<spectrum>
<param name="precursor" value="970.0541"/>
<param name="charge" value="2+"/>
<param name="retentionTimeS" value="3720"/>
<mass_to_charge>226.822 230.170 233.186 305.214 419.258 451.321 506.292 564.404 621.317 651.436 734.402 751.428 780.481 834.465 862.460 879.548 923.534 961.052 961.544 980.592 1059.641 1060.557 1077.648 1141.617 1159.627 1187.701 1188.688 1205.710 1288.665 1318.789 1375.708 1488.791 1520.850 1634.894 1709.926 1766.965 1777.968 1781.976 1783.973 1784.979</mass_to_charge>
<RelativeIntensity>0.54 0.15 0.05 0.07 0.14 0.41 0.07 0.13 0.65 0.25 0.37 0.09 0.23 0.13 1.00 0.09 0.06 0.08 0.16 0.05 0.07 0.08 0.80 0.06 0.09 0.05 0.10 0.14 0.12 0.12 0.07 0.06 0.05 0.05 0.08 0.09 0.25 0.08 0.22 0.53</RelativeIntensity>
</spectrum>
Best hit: [+304.2071]-NSDIQPTVESLK[+304.2071]
Match probability: 0.99
Modified residues: a TMTpro tag on the N-terminus and a TMTpro tag on K12
Molecular formula: C72[13C]14H145N17[15N]4O28
Calculated monoisotopic mass: 1938.0919 Da
Error: +0.9 ppm
Intensity explained: 72%
Bonds covered: 11 of 11
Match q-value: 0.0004
Observed mass: 1938.094 Da
Order taken from the database: none
Annotated peaks: 451.321 = y1, 564.404 = y2, 651.436 = y3, 780.481 = y4, 879.548 = y5, 980.592 = y6, 1077.648 = y7, 1205.710 = y8, 1318.789 = y9, 1520.850 = y11, 419.258 = b1, 506.292 = b2, 621.317 = b3, 734.402 = b4, 862.460 = b5, 1060.557 = b7, 1159.627 = b8, 1288.665 = b9, 1375.708 = b10, 1488.791 = b11, 1059.641 = y7-18, 1187.701 = y8-18, 1188.688 = y8-17, 1141.617 = b8-18, 834.465 = a5, 961.052 = parent-18^2, 961.544 = parent-17^2, 305.214 = whole tag

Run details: Peptides were generated by digestion with trypsin. Recorded on Orbitrap Fusion Lumos.